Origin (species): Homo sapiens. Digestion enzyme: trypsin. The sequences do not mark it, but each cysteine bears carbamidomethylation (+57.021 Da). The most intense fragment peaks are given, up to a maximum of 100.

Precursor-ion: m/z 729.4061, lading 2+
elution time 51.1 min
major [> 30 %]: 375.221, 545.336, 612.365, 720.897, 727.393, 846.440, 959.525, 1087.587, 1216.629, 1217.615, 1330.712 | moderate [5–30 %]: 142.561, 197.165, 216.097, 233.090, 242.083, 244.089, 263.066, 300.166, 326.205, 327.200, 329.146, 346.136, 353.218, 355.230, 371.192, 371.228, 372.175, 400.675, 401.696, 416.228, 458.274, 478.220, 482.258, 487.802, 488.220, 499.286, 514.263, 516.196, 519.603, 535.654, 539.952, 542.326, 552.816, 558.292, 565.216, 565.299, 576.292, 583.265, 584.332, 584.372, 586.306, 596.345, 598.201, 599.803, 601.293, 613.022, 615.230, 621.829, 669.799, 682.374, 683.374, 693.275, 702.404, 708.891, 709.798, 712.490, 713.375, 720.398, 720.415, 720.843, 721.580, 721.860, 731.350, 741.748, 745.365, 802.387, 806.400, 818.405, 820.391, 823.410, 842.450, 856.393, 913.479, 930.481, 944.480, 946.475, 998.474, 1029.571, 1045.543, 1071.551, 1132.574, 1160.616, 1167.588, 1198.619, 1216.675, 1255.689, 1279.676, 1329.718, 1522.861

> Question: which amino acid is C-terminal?
The residue is arginine (R).

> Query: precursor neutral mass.
1456.798 Da, calculated as (m/z − 1.00728) × 2.

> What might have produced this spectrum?
- KLEQLDWTVGLR: 0.99

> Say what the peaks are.
545.336 (y5) | 846.440 (y7) | 959.525 (y8) | 1087.587 (y9) | 1216.629 (y10) | 1329.718 (y11) | 371.228 (b3) | 499.286 (b4) | 612.365 (b5) | 727.393 (b6) | 913.479 (b7) | 1198.619 (y10-H2O) | 599.803 (y10-H2O^2+) | 353.218 (b3-H2O) | 482.258 (b4-NH3) | 584.372 (a5) | 720.398 (prec-H2O^2+) | 720.897 (prec-NH3^2+) | 371.192 (internal LEQ)

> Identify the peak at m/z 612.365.
At m/z 612.365 the ion is b5, which denotes the first 5 residues (KLEQL), charge 1+.

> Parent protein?
Gem-associated protein 4 (GEMIN4, P57678), residues 762 to 773.

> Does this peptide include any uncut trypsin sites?
Yes, 1; the enzyme did not cut after K1.

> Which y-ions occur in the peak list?
y5, y7, y8, y9, y10 and y11.